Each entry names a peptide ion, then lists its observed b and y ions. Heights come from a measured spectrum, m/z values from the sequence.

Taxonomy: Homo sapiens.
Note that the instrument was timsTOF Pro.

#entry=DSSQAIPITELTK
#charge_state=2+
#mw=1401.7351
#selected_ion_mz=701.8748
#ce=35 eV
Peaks
{"mz": 361.245, "int": 38} y_3
{"mz": 418.157, "int": 39} b_4
{"mz": 489.194, "int": 100} b_5
{"mz": 490.287, "int": 26} y_4
{"mz": 591.335, "int": 22} y_5
{"mz": 602.278, "int": 49} b_6
{"mz": 699.331, "int": 32} b_7
{"mz": 704.419, "int": 16} y_6
{"mz": 801.472, "int": 96} y_7
{"mz": 914.556, "int": 41} y_8
{"mz": 985.593, "int": 38} y_9

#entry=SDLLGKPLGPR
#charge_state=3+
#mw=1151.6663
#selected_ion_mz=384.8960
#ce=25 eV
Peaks
{"mz": 270.169, "int": 48} y_5++
{"mz": 272.172, "int": 25} y_2
{"mz": 329.193, "int": 18} y_3
{"mz": 362.727, "int": 34} y_7++
{"mz": 442.277, "int": 27} y_4
{"mz": 539.330, "int": 100} y_5
{"mz": 667.425, "int": 17} y_6
{"mz": 724.446, "int": 32} y_7
{"mz": 837.531, "int": 7} y_8

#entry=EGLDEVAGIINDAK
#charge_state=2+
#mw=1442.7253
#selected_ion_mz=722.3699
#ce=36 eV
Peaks
{"mz": 300.155, "int": 11} b_3
{"mz": 333.177, "int": 16} y_3
{"mz": 415.182, "int": 36} b_4
{"mz": 447.220, "int": 37} y_4
{"mz": 544.225, "int": 17} b_5
{"mz": 560.304, "int": 67} y_5
{"mz": 643.293, "int": 18} b_6
{"mz": 673.388, "int": 33} y_6
{"mz": 714.330, "int": 26} b_7
{"mz": 730.409, "int": 100} y_7
{"mz": 771.352, "int": 10} b_8
{"mz": 801.446, "int": 85} y_8
{"mz": 884.436, "int": 8} b_9
{"mz": 900.515, "int": 38} y_9
{"mz": 1029.557, "int": 4} y_10
{"mz": 1144.584, "int": 13} y_11
{"mz": 1226.590, "int": 7} b_12
{"mz": 1257.668, "int": 6} y_12
{"mz": 1297.627, "int": 8} b_13
{"mz": 1314.690, "int": 2} y_13

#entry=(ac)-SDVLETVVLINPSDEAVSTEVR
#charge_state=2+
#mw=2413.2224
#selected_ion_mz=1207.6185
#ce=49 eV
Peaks
{"mz": 245.077, "int": 24} b_2
{"mz": 274.187, "int": 46} y_2
{"mz": 344.145, "int": 45} b_3
{"mz": 403.230, "int": 26} y_3
{"mz": 457.229, "int": 42} b_4
{"mz": 504.278, "int": 45} y_4
{"mz": 586.272, "int": 59} b_5
{"mz": 591.310, "int": 70} y_5
{"mz": 687.320, "int": 34} b_6
{"mz": 690.378, "int": 35} y_6
{"mz": 761.415, "int": 28} y_7
{"mz": 786.388, "int": 98} b_7
{"mz": 885.456, "int": 100} b_8
{"mz": 890.458, "int": 7} y_8
{"mz": 998.540, "int": 55} b_9
{"mz": 1092.517, "int": 26} y_10
{"mz": 1111.625, "int": 49} b_10
{"mz": 1189.570, "int": 60} y_11
{"mz": 1303.612, "int": 41} y_12
{"mz": 1322.720, "int": 17} b_12
{"mz": 1416.697, "int": 42} y_13
{"mz": 1529.781, "int": 40} y_14
{"mz": 1628.849, "int": 17} y_15

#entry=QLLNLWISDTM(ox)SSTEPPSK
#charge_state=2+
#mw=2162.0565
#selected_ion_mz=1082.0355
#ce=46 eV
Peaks
{"mz": 428.250, "int": 62} y_4
{"mz": 469.277, "int": 100} b_4
{"mz": 557.293, "int": 66} y_5
{"mz": 582.361, "int": 19} b_5
{"mz": 745.373, "int": 41} y_7
{"mz": 768.440, "int": 62} b_6
{"mz": 881.524, "int": 93} b_7
{"mz": 979.440, "int": 43} y_9
{"mz": 1083.583, "int": 90} b_9
{"mz": 1282.547, "int": 65} y_12

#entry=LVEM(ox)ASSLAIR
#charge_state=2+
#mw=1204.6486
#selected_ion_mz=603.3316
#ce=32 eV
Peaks
{"mz": 213.160, "int": 54} b_2
{"mz": 288.203, "int": 36} y_2
{"mz": 342.202, "int": 45} b_3
{"mz": 359.240, "int": 55} y_3
{"mz": 472.324, "int": 53} y_4
{"mz": 559.356, "int": 40} y_5
{"mz": 560.275, "int": 49} b_5
{"mz": 646.388, "int": 85} y_6
{"mz": 717.425, "int": 100} y_7
{"mz": 847.423, "int": 42} b_8
{"mz": 864.461, "int": 17} y_8
{"mz": 918.460, "int": 17} b_9
{"mz": 993.503, "int": 36} y_9

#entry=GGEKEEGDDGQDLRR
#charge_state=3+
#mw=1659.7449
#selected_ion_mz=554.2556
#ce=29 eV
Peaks
{"mz": 372.709, "int": 99} y_6++
{"mz": 430.223, "int": 96} y_7++
{"mz": 501.230, "int": 81} b_5
{"mz": 516.247, "int": 32} y_9++
{"mz": 580.768, "int": 73} y_10++
{"mz": 630.273, "int": 66} b_6
{"mz": 645.289, "int": 100} y_11++
{"mz": 709.337, "int": 44} y_12++
{"mz": 744.411, "int": 72} y_6
{"mz": 802.321, "int": 83} b_8
{"mz": 917.348, "int": 12} b_9
{"mz": 974.370, "int": 49} b_10